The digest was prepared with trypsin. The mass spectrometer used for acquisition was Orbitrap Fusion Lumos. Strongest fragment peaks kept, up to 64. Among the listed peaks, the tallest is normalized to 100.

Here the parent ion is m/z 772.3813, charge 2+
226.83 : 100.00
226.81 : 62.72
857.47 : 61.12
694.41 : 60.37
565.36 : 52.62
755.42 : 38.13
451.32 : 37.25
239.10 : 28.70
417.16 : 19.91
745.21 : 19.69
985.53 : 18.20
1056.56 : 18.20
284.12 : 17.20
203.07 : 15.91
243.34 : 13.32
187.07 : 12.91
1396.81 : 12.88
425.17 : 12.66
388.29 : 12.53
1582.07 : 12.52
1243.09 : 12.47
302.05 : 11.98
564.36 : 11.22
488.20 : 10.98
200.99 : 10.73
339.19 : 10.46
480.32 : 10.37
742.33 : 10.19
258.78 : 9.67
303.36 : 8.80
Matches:
  DSVDAAQYENK(tmtpro)	secure
Modified residues: a TMTpro tag on K11; Formula: C59[13C]7H103N15[15N]2O25; Precursor error: -0.4 ppm; Intensity explained: 44%; Cleavages seen: 8 of 10; Protein: 30S ribosomal protein S1 (B9G79_12765, A0A1Z3NA98); Organism: Bdellovibrio bacteriovorus; Order taken from the database: D1-S2, V3-D4
Ions assigned:
ion	m/z
int(DA)	187.07
b2	203.07
b3-H2O	284.12
b4	417.16
y1	451.32
b5	488.20
y2	565.36
y3	694.41
y4	857.47
y5	985.53
y6	1056.56